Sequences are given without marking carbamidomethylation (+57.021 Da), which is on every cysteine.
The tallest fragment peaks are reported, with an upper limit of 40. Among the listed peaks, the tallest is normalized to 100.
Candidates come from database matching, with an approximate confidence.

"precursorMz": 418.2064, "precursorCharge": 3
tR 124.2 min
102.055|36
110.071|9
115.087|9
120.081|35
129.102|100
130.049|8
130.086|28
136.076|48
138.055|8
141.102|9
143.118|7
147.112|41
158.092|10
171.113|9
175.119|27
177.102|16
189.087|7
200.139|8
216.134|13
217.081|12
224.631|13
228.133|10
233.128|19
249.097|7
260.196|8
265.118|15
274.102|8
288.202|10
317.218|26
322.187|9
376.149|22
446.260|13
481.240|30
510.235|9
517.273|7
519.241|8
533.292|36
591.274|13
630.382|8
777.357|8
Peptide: SKPYDESEGLK
Chance of being right: 99%
Chemical formula: C54H85N13O21 | Theoretical neutral mass: 1251.5983 Da | Matched intensity: 58% | Bonds covered: 8 of 10 | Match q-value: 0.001 | Protein match: Bm1194 (Bm1194, A0A0J9XPN8) | Location: 130-140 | Measured neutral mass: 1251.597 Da
Peak annotations:
102.055|36 (immonium E)
110.071|9 (unassigned)
115.087|9 (unassigned)
120.081|35 (unassigned)
129.102|100 (y1-H2O+)
130.049|8 (unassigned)
130.086|28 (y1-NH3+)
136.076|48 (immonium Y)
138.055|8 (unassigned)
141.102|9 (unassigned)
143.118|7 (unassigned)
147.112|41 (y1+)
158.092|10 (unassigned)
171.113|9 (unassigned)
175.119|27 (unassigned)
177.102|16 (unassigned)
189.087|7 (unassigned)
200.139|8 (unassigned)
216.134|13 (b2+)
217.081|12 (unassigned)
224.631|13 (unassigned)
228.133|10 (unassigned)
233.128|19 (unassigned)
249.097|7 (unassigned)
260.196|8 (y2+)
265.118|15 (unassigned)
274.102|8 (internal SEG)
288.202|10 (unassigned)
317.218|26 (y3+)
322.187|9 (unassigned)
376.149|22 (internal PYD)
446.260|13 (y4+)
481.240|30 (unassigned)
510.235|9 (y9-H2O++)
517.273|7 (unassigned)
519.241|8 (y9++)
533.292|36 (y5+)
591.274|13 (b5+)
630.382|8 (unassigned)
777.357|8 (y7+)

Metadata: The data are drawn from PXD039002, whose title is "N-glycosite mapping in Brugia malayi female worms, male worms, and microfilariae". Organism of origin: Brugia malayi. Conditions of this sample: material: whole worms; time: adult male; treatment: PNGase F deglycosylation in 18O water; extract: total tryptic peptides (no enrichment). Peptides were generated by digestion with trypsin. Data were collected on Q Exactive.